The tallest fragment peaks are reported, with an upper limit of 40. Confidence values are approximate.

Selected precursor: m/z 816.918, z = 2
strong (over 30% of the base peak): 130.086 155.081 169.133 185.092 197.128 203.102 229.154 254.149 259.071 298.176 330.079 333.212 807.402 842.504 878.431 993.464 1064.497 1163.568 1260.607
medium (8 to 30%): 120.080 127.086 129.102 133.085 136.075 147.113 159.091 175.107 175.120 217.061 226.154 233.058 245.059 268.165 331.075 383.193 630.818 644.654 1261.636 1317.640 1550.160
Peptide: TTLGPVADASC[+57.0215]NISVK
Certainty: 99%
Calculated mass: 1631.8189 Da
Explained intensity: 71%
Cleavages seen: 10 of 15
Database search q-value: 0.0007
Observed mass: 1631.821 Da
Order not shown by the fragments: S10-I13, S14-V15
Annotated peaks:
127.086: GP-CO internal
129.102: y_1-H2O
130.086: y_1-NH3
147.113: y_1
155.081: GP internal
169.133: PV-CO internal
175.107: a_2
185.092: b_2-H2O
197.128: PV internal
203.102: b_2
229.154: y_2-NH3
254.149: GPV internal
268.165: LGP internal
298.176: b_3-H2O
333.212: y_3
383.193: PVAD internal
630.818: y_12++
807.402: y_7
878.431: y_8
993.464: y_9
1064.497: y_10
1163.568: y_11
1260.607: y_12
1317.640: y_13

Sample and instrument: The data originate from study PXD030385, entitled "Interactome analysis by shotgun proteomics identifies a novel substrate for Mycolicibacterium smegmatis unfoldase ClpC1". Sample origin: Mycolicibacterium smegmatis MC2 155. Sample conditions: strain: MC2155; treatment: anti-FLAG co-immunoprecipitation. The protease here was trypsin. Acquisition instrument: Q Exactive.